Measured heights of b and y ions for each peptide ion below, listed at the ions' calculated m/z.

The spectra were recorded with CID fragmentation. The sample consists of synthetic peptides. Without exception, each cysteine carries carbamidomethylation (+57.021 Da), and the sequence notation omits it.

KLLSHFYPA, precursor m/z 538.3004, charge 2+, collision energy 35
187.11 , 50 (y2) / 350.17 , 14 (y3) / 355.27 , 3 (b3) / 363.72 , 2 (b6++) / 442.30 , 3 (b4) / 445.25 , 10 (b7++) / 493.78 , 27 (b8++) / 497.24 , 1 (y4) / 579.36 , 5 (b5) / 634.30 , 2 (y5) /
721.33 , 5 (y6) / 726.43 , 14 (b6) / 834.41 , 4 (y7) / 889.49 , 100 (b7) / 947.50 , 5 (y8)

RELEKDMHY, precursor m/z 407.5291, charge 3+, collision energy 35
182.08 , 35 (y1) / 283.11 , 6 (y4++) / 286.15 , 9 (b2) / 319.14 , 11 (y2) / 328.69 , 2 (b5++) / 347.15 , 32 (y5++) / 386.20 , 34 (b6++) / 399.24 , 74 (b3) / 450.18 , 14 (y3) / 451.72 , 14 (b7++) /
468.22 , 6 (y7++) / 520.25 , 100 (b8++) / 528.28 , 31 (b4) / 565.21 , 20 (y4) / 656.37 , 2 (b5) / 693.30 , 5 (y5) / 771.40 , 2 (b6)

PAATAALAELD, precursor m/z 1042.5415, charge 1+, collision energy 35
341.18 , 2 (b4) / 412.22 , 3 (b5) / 483.26 , 12 (b6) / 560.29 , 1 (y5) / 596.34 , 19 (b7) / 631.33 , 2 (y6) / 667.38 , 27 (b8) / 702.37 , 1 (y7) / 796.42 , 90 (b9) / 803.41 , 1 (y8) /
909.50 , 100 (b10)

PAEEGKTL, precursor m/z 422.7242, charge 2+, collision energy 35
132.10 , 12 (y1) / 169.10 , 56 (b2) / 233.15 , 44 (y2) / 298.14 , 21 (b3) / 338.68 , 2 (y6++) / 357.18 , 49 (b7++) / 361.24 , 5 (y3) / 374.20 , 9 (y7++) / 427.18 , 12 (b4) / 484.20 , 5 (b5) /
547.31 , 19 (y5) / 612.30 , 100 (b6) / 676.35 , 84 (y6) / 713.35 , 7 (b7) / 747.39 , 40 (y7)

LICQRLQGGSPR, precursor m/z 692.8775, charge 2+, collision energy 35
227.18 , 8 (b2) / 272.17 , 35 (y2) / 359.20 , 10 (y3) / 387.21 , 12 (b3) / 416.23 , 18 (y4) / 435.75 , 8 (y8++) / 456.76 , 10 (b7++) / 473.25 , 80 (y5) / 499.78 , 22 (y9++) / 513.78 , 5 (b9++) /
515.26 , 5 (b4) / 557.30 , 5 (b10++) / 579.79 , 40 (y10++) / 601.31 , 67 (y6) / 605.82 , 8 (b11++) / 636.34 , 18 (y11++) / 671.37 , 77 (b5) / 714.39 , 98 (y7) / 784.45 , 22 (b6) / 870.49 , 10 (y8) /
912.51 , 58 (b7) / 969.53 , 22 (b8) / 998.55 , 8 (y9) / 1026.55 , 25 (b9) / 1113.58 , 100 (b10) / 1158.58 , 5 (y10) / 1210.64 , 18 (b11)

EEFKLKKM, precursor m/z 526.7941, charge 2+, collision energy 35
259.09 , 22 (b2) / 278.15 , 56 (y2) / 397.75 , 78 (y6++) / 406.25 , 33 (y3) / 452.27 , 100 (b7++) / 462.27 , 44 (y7++) / 519.33 , 33 (y4) / 647.43 , 44 (y5) / 775.43 , 33 (b6) / 794.50 , 33 (y6) /
903.53 , 22 (b7)

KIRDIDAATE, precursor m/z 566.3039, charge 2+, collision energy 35
242.19 , 4 (b2) / 249.11 , 31 (y2) / 320.15 , 3 (y3) / 371.22 , 3 (b6++) / 391.18 , 4 (y4) / 398.29 , 7 (b3) / 406.73 , 8 (b7++) / 442.25 , 34 (b8++) / 492.78 , 100 (b9++) / 502.26 , 12 (y9++) /
506.21 , 3 (y5) / 513.31 , 13 (b4) / 619.29 , 6 (y6) / 626.40 , 7 (b5) / 734.32 , 1 (y7) / 741.43 , 29 (b6) / 812.46 , 16 (b7) / 883.50 , 48 (b8) / 890.42 , 6 (y8) / 984.55 , 7 (b9) /
1003.51 , 6 (y9)

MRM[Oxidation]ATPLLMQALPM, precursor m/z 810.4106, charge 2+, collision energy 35
247.11 , 21 (y2) / 360.20 , 3 (y3) / 506.22 , 1 (b4) / 531.27 , 2 (b9++) / 559.29 , 3 (y5) / 595.30 , 7 (b10++) / 607.27 , 16 (b5) / 630.82 , 48 (b11++) / 687.36 , 52 (b12++) / 690.33 , 4 (y6) /
735.89 , 3 (b13++) / 817.41 , 2 (b7) / 930.49 , 8 (b8) / 1013.55 , 12 (y9) / 1061.53 , 10 (b9) / 1114.60 , 1 (y10) / 1189.59 , 4 (b10) / 1260.63 , 8 (b11) / 1373.71 , 100 (b12)

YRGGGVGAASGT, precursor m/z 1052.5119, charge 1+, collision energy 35
320.17 , 11 (b2) / 335.16 , 2 (y4) / 377.19 , 5 (b3) / 406.19 , 9 (y5) / 434.21 , 11 (b4) / 463.21 , 11 (y6) / 491.24 , 13 (b5) / 562.28 , 20 (y7) / 590.30 , 10 (b6) / 619.30 , 11 (y8) /
647.33 , 18 (b7) / 676.33 , 6 (y9) / 718.36 , 18 (b8) / 733.35 , 21 (y10) / 789.40 , 26 (b9) / 876.43 , 27 (b10) / 889.45 , 21 (y11) / 933.45 , 100 (b11)